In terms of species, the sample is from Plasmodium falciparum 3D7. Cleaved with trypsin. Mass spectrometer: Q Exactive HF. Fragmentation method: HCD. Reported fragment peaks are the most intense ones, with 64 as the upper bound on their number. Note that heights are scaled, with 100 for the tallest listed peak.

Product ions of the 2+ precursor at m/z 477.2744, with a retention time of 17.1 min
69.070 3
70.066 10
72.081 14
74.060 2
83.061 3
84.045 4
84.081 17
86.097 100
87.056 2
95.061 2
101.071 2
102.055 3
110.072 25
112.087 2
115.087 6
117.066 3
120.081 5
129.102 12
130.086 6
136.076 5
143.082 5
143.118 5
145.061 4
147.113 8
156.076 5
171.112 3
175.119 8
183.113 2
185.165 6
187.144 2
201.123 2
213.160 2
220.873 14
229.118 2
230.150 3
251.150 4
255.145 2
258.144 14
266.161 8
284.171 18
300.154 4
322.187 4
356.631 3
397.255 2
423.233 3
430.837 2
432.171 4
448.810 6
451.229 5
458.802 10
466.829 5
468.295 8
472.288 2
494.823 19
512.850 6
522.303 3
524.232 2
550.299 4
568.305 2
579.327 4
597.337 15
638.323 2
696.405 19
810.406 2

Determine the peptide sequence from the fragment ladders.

The precursor appears at m/z 477.2744 with charge 2+; its neutral mass is 952.534 Da.

y series (read from the C-terminus; start 19.018, water plus a proton):
y1 147.113: +128.095 = K
y2 284.171: +137.058 = H
y3 397.255: +113.084 = L/I
y4 468.295: +71.040 = A
y5 597.337: +129.042 = E
y6 696.405: +99.068 = V
What is left from the last y ion to MH+: 257.14 = a mass that would fit E + K, or R + T

b series, N-terminal end first, starting from the mass of a proton (1.007):
b2 145.061: +144.054 = a mass that would fit G + S
b3 258.144: +113.083 = L/I

The steps fix (144.054 Da)LVEALHK, where a mass stands for residues that they leave open. L is written for L/I.

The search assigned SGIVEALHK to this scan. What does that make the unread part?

- SG: calculated 144.053, observed 144.054
Peptide mass: 952.534 Da (calculated).

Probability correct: 0.99
Ion assignments: immonium V (72.081) | immonium E-H2O (84.045) | immonium K-NH3 (84.081) | immonium L/I (86.097) | immonium E (102.055) | immonium H (110.072) | a2 (117.066) | y1-H2O (129.102) | y1-NH3 (130.086) | GI-CO internal (143.118) | b2 (145.061) | y1 (147.113) | GI internal (171.112) | IV-CO internal (185.165) | VE-CO internal (201.123) | IV internal (213.160) | VE internal (229.118) | a3 (230.150) | LH internal (251.150) | b3 (258.144) | y2-H2O (266.161) | y2 (284.171) | VEA internal (300.154) | ALH internal (322.187) | y3 (397.255) | EALH internal (451.229) | y4 (468.295) | y5-H2O (579.327) | y5 (597.337) | y6 (696.405)